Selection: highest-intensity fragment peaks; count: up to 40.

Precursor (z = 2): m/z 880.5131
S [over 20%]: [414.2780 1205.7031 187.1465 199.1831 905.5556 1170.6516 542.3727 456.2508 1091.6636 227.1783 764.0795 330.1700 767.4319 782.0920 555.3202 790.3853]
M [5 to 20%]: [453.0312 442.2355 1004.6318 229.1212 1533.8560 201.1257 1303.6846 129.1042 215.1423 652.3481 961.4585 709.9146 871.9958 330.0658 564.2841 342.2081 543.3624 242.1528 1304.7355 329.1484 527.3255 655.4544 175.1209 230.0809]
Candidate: IIDNVNSVSYLKPGLK (very high)
Elemental formula: C80H134N20O24 | Error: +13.4 ppm | Matched intensity: 66% | Neutral mass: 1759.012 Da
Peak assignments:
  414.2780 y4
  542.3727 y5
  655.4544 y6
  905.5556 y8
  1004.6318 y9
  1091.6636 y10
  1205.7031 y11
  709.9146 y13++
  1533.8560 y14
  767.4319 y14++
  227.1783 b2
  342.2081 b3
  456.2508 b4
  555.3202 b5
  129.1042 y1-H2O
  652.3481 b6-NH3
  199.1831 a2
  527.3255 a5
  871.9958 precursor-NH3++
  201.1257 int(ID-CO)
  229.1212 int(ID)
  230.0809 int(DN)
  329.1484 int(DNV)
  442.2355 int(IDNV)

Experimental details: Sample details: material: bacterial cells; medium: meat simulation medium; time: exponential growth phase. Peptides were produced with trypsin as the protease. Spectra were recorded on Q Exactive HF-X using HCD fragmentation.